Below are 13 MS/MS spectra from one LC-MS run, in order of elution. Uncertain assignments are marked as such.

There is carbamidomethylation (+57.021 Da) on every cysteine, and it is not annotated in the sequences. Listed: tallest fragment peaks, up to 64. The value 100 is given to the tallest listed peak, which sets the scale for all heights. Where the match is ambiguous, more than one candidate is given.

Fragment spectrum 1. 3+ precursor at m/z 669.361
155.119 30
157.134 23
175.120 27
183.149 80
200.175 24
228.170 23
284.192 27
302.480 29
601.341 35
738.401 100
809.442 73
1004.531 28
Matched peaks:
175.120: y1+ +R
601.341: y5+
738.401: y6+ +H
809.442: y7+ +A
228.170: b2+ +KV
200.175: a2+
Best hit: KVAIVGYGSQGHAHAQNLR
P(correct): 0.90

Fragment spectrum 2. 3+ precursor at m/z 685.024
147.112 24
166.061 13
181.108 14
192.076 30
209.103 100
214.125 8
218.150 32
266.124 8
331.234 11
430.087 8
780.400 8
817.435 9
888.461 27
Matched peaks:
147.112: y1+ +K
218.150: y2+ +A
331.234: y3+ +I
817.435: y7+
888.461: y8+ +A
209.103: b2+ +AH
266.124: b3+ +G
780.400: b8+
181.108: a2+
Best hit: AHGTLQTAEQKAEEVEIAK
P(correct): 0.90
From protein: ATP-dependent Clp protease ATP-binding subunit ClpX (clpX, A0ACD4B9Y7)

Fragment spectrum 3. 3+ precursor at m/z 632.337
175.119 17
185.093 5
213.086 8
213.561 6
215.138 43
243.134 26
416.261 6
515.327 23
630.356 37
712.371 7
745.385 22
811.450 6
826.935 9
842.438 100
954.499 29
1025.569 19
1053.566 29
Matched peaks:
175.119: y1+ +R
416.261: y3+ +LQ
515.327: y4+ +V
630.356: y5+ +D
745.385: y6+ +D
842.438: y7+ +P
826.935: y15++
243.134: b2+ +LE
954.499: b9+
1053.566: b10+ +V
215.138: a2+
1025.569: a10+
185.093: internal PD-CO
213.086: internal PD
Best hit: LETQSRPAAVPDDVLQR
P(correct): 0.99

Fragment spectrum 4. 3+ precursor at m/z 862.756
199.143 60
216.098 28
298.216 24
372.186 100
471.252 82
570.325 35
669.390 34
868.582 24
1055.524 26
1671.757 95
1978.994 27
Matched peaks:
1055.524: y10+
1671.757: y16+
372.186: b4+
471.252: b5+ +V
570.325: b6+ +V
669.390: b7+ +V
199.143: internal VV
216.098: internal SQ
Best hit: VGSQVVVVM(+15.99)PPSDGYGASEGHELQK
P(correct): 0.90

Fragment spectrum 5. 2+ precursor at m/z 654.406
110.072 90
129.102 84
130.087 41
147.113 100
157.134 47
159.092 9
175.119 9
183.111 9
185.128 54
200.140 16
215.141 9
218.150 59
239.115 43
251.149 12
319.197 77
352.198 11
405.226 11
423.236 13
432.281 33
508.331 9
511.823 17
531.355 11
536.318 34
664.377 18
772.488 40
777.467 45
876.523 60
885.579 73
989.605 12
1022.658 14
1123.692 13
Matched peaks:
147.113: y1+ +K
218.150: y2+ +A
319.197: y3+ +T
432.281: y4+ +I
531.355: y5+ +V
772.488: y7+ +QL
885.579: y8+ +L
511.823: y9++ +H
1123.692: y10+ +T
185.128: b2+ +AL
423.236: b4+ +TH
536.318: b5+ +L
664.377: b6+ +Q
777.467: b7+ +L
876.523: b8+ +V
989.605: b9+ +I
129.102: y1-H2O+
130.087: y1-NH3+
200.140: y2-H2O+
405.226: b4-H2O+
157.134: a2+
239.115: internal TH
251.149: internal HL
352.198: internal LTH
110.072: H immonium
Best hit: ALTHLQLVITAK
P(correct): 0.99
From protein: ATP-dependent DNA ligase (NMQ05_15125, A0ACD4B400)

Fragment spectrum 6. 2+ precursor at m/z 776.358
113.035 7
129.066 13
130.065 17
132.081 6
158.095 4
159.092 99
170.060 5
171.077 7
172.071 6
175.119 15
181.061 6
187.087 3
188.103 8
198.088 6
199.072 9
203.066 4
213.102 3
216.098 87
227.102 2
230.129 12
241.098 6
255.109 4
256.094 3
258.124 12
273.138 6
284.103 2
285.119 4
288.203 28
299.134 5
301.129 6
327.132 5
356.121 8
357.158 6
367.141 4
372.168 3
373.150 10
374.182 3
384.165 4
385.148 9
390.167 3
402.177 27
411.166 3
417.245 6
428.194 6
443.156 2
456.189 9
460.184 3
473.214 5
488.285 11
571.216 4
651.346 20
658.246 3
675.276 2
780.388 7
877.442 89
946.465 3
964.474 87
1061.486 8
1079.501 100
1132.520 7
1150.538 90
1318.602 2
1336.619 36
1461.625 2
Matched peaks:
175.119: y1+ +R
288.203: y2+ +L
417.245: y3+ +E
488.285: y4+ +A
651.346: y5+ +Y
780.388: y6+ +E
877.442: y7+ +P
964.474: y8+ +S
1079.501: y9+ +D
1150.538: y10+ +A
1336.619: y11+ +W
216.098: b2+ +TN
402.177: b3+ +W
473.214: b4+ +A
675.276: b6+ +DS
946.465: y8-H2O+
1061.486: y9-H2O+
1132.520: y10-H2O+
1318.602: y11-H2O+
198.088: b2-H2O+
199.072: b2-NH3+
384.165: b3-H2O+
385.148: b3-NH3+
456.189: b4-NH3+
571.216: b5-NH3+
658.246: b6-NH3+
188.103: a2+
374.182: a3+
203.066: internal DS
227.102: internal PE
230.129: internal WA-CO
258.124: internal WA
301.129: internal NW
372.168: internal NWA
373.150: internal WAD
390.167: internal PEY
460.184: internal WADS
159.092: W immonium
Best hit: TNWADSPEYAELR
P(correct): 0.99

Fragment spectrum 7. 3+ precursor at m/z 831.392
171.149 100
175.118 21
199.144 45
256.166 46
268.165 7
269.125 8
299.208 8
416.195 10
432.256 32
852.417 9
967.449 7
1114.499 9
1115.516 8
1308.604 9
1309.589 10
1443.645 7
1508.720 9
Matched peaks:
175.118: y1+ +R
432.256: y3+ +KE
852.417: y7+
967.449: y8+ +D
1308.604: y11+ +GHF
199.144: b2+ +VV
256.166: b3+ +G
171.149: a2+
Best hit: VVGAWDDLEAQGHFDFSADKER
P(correct): 0.90

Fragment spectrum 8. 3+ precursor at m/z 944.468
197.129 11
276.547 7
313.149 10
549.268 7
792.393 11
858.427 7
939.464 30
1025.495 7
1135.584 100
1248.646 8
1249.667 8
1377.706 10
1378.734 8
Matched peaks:
549.268: y5+
792.393: y8+ +GSV
939.464: y9+ +F
1135.584: y11+ +PV
1248.646: y12+ +L
1377.706: y13+ +E
313.149: b4-H2O+
197.129: internal PV
Best hit: AGTTVSHTDKDGNAVELPVFGSVAEAMK
P(correct): 0.60

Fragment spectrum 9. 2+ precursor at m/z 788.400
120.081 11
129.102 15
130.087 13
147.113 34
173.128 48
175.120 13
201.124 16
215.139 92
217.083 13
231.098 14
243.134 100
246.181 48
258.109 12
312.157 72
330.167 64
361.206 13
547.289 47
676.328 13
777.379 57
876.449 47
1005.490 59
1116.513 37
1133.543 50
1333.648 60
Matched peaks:
147.113: y1+ +K
246.181: y2+ +V
361.206: y3+ +D
547.289: y4+ +W
676.328: y5+ +E
777.379: y6+ +T
876.449: y7+ +V
1005.490: y8+ +E
1133.543: y9+ +Q
1333.648: y11+ +SI
243.134: b2+ +IE
330.167: b3+ +S
129.102: y1-H2O+
130.087: y1-NH3+
1116.513: y9-NH3+
312.157: b3-H2O+
215.139: a2+
173.128: internal SI-CO
201.124: internal SI
217.083: internal ES
231.098: internal TE
258.109: internal QE
Best hit: IESIQEVTEWDVK
P(correct): 0.99

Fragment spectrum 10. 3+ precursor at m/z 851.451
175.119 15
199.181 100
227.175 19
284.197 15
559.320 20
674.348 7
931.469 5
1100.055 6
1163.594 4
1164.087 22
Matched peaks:
175.119: y1+ +R
559.320: y5+
674.348: y6+ +D
1163.594: y20++
227.175: b2+ +LI
284.197: b3+ +G
199.181: a2+
Best hit: LIGATTLNEYREFIEKDAALER
P(correct): 0.90

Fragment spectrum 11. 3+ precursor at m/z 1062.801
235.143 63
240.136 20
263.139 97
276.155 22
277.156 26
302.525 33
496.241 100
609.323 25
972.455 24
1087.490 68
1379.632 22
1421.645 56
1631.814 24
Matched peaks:
276.155: y2+ +EK
496.241: y4+ +GY
609.323: y5+ +I
972.455: y8+ +AYE
1087.490: y9+ +D
263.139: b2+ +VY
235.143: a2+
240.136: internal PAA
Best hit: VYYPAAFM(+15.99)TNDNLEYYQDAYEIGYEK
P(correct): 0.60

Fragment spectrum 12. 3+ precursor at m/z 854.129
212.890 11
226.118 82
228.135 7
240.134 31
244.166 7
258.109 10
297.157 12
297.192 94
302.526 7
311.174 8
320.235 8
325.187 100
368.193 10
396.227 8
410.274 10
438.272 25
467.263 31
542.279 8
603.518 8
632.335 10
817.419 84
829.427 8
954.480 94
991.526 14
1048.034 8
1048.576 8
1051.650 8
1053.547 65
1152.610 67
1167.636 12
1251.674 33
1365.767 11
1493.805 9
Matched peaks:
632.335: y5+
817.419: y7+ +GQ
954.480: y8+ +H
1053.547: y9+ +V
1152.610: y10+ +V
1251.674: y11+ +V
1493.805: y13+ +EL
240.134: b3+ +AAP
311.174: b4+ +A
368.193: b5+ +G
467.263: b6+ +V
226.118: internal PAG
228.135: internal AGV
258.109: internal EQ
297.157: internal APAG
325.187: internal PAGV
438.272: internal PAGVL
Best hit: AAPAGVLSSLAEELVVVHGQSEQLR
P(correct): 0.90
From protein: DNA repair protein RecN (recN, A0AAJ6AQU4)

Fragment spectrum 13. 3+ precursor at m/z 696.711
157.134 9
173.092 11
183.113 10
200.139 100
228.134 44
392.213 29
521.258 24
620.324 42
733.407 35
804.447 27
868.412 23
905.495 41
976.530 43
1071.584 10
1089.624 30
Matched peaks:
392.213: y4+
521.258: y5+ +E
620.324: y6+ +V
733.407: y7+ +L
804.447: y8+ +A
905.495: y9+ +T
976.530: y10+ +A
1089.624: y11+ +L
228.134: b2+ +NI
868.412: b9-H2O+
200.139: a2+
173.092: internal AT
Best hit: NIENGGSLTILATALVETGSK
P(correct): 0.90

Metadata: The specimen is from Microbacterium sp. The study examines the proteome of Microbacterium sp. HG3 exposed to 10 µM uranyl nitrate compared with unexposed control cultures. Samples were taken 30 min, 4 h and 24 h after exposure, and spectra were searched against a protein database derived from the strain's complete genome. The sample: strain: HG3. Cleavage enzyme: trypsin. Run on Q Exactive HF.